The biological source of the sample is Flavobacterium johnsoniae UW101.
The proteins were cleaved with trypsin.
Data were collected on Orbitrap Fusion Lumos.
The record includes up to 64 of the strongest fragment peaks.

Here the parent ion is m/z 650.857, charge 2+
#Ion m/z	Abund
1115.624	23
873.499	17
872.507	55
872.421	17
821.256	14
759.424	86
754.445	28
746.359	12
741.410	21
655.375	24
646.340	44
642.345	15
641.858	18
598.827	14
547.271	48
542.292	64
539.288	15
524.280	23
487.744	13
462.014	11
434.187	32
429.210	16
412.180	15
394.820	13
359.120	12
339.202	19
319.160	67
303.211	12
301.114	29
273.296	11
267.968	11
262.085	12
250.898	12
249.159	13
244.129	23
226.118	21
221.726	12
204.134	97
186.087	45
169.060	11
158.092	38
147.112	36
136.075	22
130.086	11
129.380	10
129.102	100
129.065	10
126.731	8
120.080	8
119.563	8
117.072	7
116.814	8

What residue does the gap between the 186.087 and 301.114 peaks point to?
Delta = 115.027; match: aspartate (D) (residue mass 115.027).

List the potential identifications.
NADKILVLDN[Deamidated]GK
Assignment confidence: secure

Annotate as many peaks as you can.
129.102 is y(1)-H2O, 130.086 is y(1)-NH3, 147.112 is y(1), 158.092 is a(2), 169.060 is b(2)-NH3, 186.087 is b(2), 204.134 is y(2), 244.129 is int DK, 301.114 is b(3), 319.160 is y(3), 412.180 is b(4)-NH3, 429.210 is b(4), 434.187 is y(4), 524.280 is b(5)-H2O, 542.292 is b(5), 547.271 is y(5), 641.858 is precursor-H2O 2+, 642.345 is precursor-NH3 2+, 646.340 is y(6), 655.375 is b(6), 741.410 is y(7)-H2O, 754.445 is b(7), 759.424 is y(7), 872.507 is y(8), 1115.624 is y(10)

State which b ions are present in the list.
b2, b3, b4, b5, b6 and b7.

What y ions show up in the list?
y1, y2, y3, y4, y5, y6, y7, y8 and y10.